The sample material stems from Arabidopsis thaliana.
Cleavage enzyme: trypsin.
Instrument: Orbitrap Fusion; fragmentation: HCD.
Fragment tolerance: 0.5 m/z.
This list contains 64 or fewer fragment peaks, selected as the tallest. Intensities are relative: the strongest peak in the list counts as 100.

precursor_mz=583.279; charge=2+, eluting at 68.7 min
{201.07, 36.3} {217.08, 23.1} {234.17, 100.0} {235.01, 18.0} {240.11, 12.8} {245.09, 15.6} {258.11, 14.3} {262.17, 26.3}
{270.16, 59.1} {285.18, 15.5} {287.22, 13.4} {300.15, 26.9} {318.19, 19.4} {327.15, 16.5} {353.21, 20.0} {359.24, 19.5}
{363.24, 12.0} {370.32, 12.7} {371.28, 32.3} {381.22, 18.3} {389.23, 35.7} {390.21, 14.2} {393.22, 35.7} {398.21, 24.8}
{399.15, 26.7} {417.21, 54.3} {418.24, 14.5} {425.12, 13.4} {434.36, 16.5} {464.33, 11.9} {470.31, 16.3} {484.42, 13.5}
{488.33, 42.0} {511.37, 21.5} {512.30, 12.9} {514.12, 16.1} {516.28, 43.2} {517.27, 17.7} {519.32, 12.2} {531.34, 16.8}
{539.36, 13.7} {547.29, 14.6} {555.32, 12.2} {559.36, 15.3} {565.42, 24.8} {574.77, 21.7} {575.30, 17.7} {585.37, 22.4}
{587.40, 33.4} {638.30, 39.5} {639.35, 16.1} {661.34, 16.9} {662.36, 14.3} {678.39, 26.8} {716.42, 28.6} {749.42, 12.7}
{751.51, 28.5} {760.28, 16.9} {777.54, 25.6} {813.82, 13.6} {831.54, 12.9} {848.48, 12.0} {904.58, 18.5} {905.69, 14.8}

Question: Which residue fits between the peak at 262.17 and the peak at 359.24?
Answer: Here the gap is 97.07, a match for proline (P) with its residue mass of 97.05.

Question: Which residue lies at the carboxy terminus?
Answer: It is leucine or isoleucine (L/I).

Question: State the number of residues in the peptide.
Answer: It has 11 residues.

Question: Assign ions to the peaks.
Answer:
* 318.19 = y(3) +EGL
* 389.23 = y(4) +A
* 488.33 = y(5) +V
* 904.58 = y(9)
* 262.17 = b(2) +NF
* 359.24 = b(3) +P
* 531.34 = b(5) +GD
* 678.39 = b(6) +F
* 848.48 = b(8) +VA
* 371.28 = y(4)-H2O
* 470.31 = y(5)-H2O
* 245.09 = b(2)-NH3
* 398.21 = b(4)-H2O
* 399.15 = b(4)-NH3
* 661.34 = b(6)-NH3
* 234.17 = a(2)

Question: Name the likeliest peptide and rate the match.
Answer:
#1 NFPGDFVAEGL (99%)

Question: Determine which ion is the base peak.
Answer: That's a(2) at m/z 234.17, in other words the first 2 residues (NF), charge 1+, minus CO.